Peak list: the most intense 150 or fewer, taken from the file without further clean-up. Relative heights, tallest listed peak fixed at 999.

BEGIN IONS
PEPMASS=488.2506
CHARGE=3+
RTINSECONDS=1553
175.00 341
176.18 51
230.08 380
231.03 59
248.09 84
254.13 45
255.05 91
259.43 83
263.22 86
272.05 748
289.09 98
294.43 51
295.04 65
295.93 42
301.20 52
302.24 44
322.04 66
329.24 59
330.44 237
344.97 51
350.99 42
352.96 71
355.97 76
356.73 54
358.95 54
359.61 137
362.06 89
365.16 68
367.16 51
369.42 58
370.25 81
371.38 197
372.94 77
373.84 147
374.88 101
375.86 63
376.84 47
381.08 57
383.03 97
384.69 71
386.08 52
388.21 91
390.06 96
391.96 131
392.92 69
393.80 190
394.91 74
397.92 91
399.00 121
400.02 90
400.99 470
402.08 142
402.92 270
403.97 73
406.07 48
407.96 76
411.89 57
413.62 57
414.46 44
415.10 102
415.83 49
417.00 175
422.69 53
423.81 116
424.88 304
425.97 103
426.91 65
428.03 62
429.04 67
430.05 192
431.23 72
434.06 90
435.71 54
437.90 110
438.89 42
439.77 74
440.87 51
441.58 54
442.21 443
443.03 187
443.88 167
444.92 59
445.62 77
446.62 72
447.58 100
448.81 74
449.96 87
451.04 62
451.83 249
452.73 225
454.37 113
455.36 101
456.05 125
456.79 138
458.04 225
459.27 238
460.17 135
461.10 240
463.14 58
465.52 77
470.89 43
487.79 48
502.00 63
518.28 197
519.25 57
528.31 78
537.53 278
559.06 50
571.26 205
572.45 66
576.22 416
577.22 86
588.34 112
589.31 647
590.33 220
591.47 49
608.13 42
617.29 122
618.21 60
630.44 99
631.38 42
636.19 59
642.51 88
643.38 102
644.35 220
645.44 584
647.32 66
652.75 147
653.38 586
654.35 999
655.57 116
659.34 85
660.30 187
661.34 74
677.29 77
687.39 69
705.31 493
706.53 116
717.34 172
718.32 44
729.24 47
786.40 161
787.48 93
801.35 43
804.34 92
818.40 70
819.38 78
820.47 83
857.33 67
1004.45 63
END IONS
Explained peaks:
y1	175.00
y3	388.21
y4	459.27
y4 2+	230.08
y5	588.34
y6	659.34
y6 2+	330.44
y7 2+	373.84
y9 2+	437.90
y12 2+	537.53
b3	518.28
b4	589.31
b5	660.30
b6	717.34
b7	804.34
b7 2+	402.92
b9	1004.45
y3-H2O	370.25
y4-NH3	442.21
b4-H2O or y5-NH3	571.26
b7-H2O or y8-NH3	786.40
b3 isotope	519.25
b4 isotope	590.33
b5 isotope	661.34
b6 isotope	718.32
Top candidate: [TMT6plex]-C[Carbamidomethyl]AGAAGSAEAGRR (almost certain)
Modified residues: a TMT 6/10/11-plex tag on the N-terminus and carbamidomethylation on C1 | Molecular formula: C54[13C]4H100N21[15N]O20S | Calculated monoisotopic mass: 1461.7309 Da | Mass error: -0.7 ppm | Explained intensity: 25% | Backbone bonds with an ion: 10 of 12 | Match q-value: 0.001 | Measured neutral mass: 1461.730 Da | Order not shown by the fragments: A2-G3, G11-R12

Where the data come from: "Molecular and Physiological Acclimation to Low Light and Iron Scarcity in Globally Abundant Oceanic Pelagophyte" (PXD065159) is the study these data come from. The sample derives from Pelagomonas calceolata. The sample: strain: CCMP1756; material: cells; medium: Aquil synthetic seawater; mixed conditions: iron replete, deplete and resupply at high and low light, day and night, plus pooled reference; fraction: 10. The proteins had been digested by trypsin. The spectra come from LTQ Orbitrap Velos, and fragmentation was by CID. Low-resolution MS/MS; allow 0.5 m/z on fragment masses.